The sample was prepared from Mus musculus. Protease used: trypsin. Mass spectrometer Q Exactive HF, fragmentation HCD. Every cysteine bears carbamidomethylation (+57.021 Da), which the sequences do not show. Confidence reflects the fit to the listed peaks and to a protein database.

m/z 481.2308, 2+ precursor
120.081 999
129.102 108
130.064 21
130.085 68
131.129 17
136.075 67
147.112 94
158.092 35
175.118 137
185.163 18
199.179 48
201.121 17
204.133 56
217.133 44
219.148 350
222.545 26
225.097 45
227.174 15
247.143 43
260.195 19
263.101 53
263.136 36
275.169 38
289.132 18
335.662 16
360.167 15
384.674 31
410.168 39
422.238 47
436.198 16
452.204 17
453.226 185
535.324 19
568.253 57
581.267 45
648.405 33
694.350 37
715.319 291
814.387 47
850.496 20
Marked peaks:
mz,ion
175.118,y1 +R
453.226,y3 +FM
568.253,y4 +D
715.319,y5 +F
814.387,y6 +V
247.143,b2 +FV
158.092,y1-NH3
289.132,y2-NH3
436.198,y3-NH3
219.148,a2
263.101,internal-FD
410.168,internal-FDF
120.081,Imm-F
Peptide matches:
* FVFDFMR: 0.99
Modified residues: none
Elemental formula: C47H64N10O10S
Calculated monoisotopic mass: 960.4528 Da
Error: -5.9 ppm
Intensity explained: 69%
Protein: WD repeat and FYVE domain-containing protein 3 (Wdfy3, Q6VNB8)
Residues: 1961-1967
Organism: Mus musculus
Measured neutral mass: 960.447 Da
Order not shown by the fragments: F5-M6
Probable co-eluting peptide: SHIDQLVLIFAGK, charge 3, m/z 480.94; its peaks: y1 147.112, y2 204.133, b2 225.097, y3 275.169, y4 422.238, y5 535.324, b5 581.267, y6 648.405, b6 694.350